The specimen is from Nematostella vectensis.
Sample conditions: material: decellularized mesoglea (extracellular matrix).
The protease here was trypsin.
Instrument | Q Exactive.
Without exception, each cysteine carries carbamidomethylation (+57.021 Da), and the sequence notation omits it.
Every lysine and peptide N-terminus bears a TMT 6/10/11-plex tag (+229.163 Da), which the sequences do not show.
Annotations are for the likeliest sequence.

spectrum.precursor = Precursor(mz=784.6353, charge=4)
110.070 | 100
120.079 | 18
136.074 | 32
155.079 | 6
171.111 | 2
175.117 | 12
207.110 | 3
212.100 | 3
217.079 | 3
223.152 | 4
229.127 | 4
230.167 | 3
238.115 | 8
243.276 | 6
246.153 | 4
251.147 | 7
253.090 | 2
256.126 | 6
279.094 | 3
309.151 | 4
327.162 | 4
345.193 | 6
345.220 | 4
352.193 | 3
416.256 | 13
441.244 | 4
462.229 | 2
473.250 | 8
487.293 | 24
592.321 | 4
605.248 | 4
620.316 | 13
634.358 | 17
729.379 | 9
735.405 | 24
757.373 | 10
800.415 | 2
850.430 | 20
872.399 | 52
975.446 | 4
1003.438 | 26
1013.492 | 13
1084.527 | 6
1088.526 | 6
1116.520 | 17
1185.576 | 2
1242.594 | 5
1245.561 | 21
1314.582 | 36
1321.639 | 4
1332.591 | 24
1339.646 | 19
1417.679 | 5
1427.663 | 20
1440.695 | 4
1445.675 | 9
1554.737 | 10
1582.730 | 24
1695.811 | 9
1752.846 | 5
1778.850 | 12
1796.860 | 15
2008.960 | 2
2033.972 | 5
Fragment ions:
| m/z | ion |
|---|---|
| 175.117 | y1 |
| 246.153 | y2 |
| 345.220 | y3 |
| 416.256 | y4 |
| 487.293 | y5 |
| 634.358 | y6 |
| 735.405 | y7 |
| 850.430 | y8 |
| 1013.492 | y9 |
| 1084.527 | y10 |
| 1185.576 | y11 |
| 1242.594 | y12 |
| 1339.646 | y13 |
| 1440.695 | y14 |
| 345.193 | b1 |
| 473.250 | b2 |
| 620.316 | b3 |
| 757.373 | b4 |
| 872.399 | b5 |
| 1003.438 | b6 |
| 1116.520 | b7 |
| 1245.561 | b8 |
| 1332.591 | b9 |
| 1445.675 | b10 |
| 1582.730 | b11 |
| 1695.811 | b12 |
| 1796.860 | b13 |
| 229.127 | y2-NH3 |
| 1321.639 | y13-H2O |
| 1314.582 | b9-H2O |
| 1427.663 | b10-H2O |
| 1778.850 | b13-H2O |
| 2033.972 | b16-H2O |
| 592.321 | a3 |
| 729.379 | a4 |
| 975.446 | a6 |
| 1088.526 | a7 |
| 1417.679 | a10 |
| 1554.737 | a11 |
| 155.079 | internal PG |
| 171.111 | internal AV |
| 217.079 | internal ES |
| 223.152 | internal LH-CO |
| 238.115 | internal TPG-H2O |
| 251.147 | internal LH |
| 253.090 | internal HD |
| 256.126 | internal TPG |
| 279.094 | internal YD |
| 327.162 | internal PGTA |
| 352.193 | internal HLT |
| 605.248 | internal PGTAYD |
| 110.070 | immonium H |
| 120.079 | immonium F |
| 136.074 | immonium Y |
| 230.167 | cleaved tag |
Likeliest peptide: DQFHDMIESLHLTPGTAYDTFAAVAR [99%]
Molecular formula: C137[13C]4H212N35[15N]O43S; Calculated mass: 3134.5334 Da; Backbone bonds with an ion: 25 of 25; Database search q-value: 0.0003